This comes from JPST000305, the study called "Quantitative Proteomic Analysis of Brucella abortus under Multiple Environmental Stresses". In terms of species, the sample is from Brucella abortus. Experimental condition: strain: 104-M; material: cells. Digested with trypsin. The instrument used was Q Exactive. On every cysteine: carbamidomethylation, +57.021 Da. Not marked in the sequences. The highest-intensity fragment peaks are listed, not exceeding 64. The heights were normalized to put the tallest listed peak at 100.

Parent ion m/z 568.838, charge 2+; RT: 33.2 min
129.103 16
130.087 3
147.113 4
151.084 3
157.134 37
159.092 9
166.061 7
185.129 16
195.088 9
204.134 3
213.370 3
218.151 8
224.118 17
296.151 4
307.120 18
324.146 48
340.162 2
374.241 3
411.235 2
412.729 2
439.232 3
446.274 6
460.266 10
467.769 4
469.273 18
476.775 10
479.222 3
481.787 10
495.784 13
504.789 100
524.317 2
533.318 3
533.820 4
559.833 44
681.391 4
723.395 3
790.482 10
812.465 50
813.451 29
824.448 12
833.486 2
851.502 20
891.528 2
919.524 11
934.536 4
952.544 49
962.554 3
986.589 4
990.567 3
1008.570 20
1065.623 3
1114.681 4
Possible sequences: unidentified